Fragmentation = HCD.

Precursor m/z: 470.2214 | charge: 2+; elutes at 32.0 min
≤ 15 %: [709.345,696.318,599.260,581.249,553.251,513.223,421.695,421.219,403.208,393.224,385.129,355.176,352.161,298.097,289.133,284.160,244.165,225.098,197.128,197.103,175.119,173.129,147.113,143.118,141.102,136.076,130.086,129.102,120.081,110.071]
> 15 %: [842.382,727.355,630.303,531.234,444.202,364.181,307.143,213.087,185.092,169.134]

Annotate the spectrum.
m/z 110.07: immonium H
m/z 129.10: y1-H2O
m/z 130.09: y1-NH3
m/z 147.11: y1
m/z 169.13: internal-PV-CO
m/z 185.09: a2
m/z 197.10: internal-SH-CO
m/z 197.13: internal-PV
m/z 213.09: b2
m/z 225.10: internal-SH
m/z 284.16: internal-PVS
m/z 289.13: y2-H2O
m/z 298.10: internal-HC(cam)
m/z 307.14: y2
m/z 355.18: y6-H2O++
m/z 364.18: y6++
m/z 385.13: internal-SHC(cam)
m/z 421.22: internal-PVSH
m/z 421.70: y7++
m/z 444.20: y3
m/z 513.22: y4-H2O
m/z 531.23: y4
m/z 581.25: internal-PVSHC(cam)
m/z 630.30: y5
m/z 709.35: y6-H2O
m/z 727.36: y6
m/z 842.38: y7

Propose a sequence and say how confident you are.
{"PDPVSHC(cam)K": 0.99}

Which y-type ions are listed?
y1, y2, y3, y4, y5, y6 and y7.

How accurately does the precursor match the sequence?
The deviation from the calculated m/z of 470.2213 is +0.3 ppm.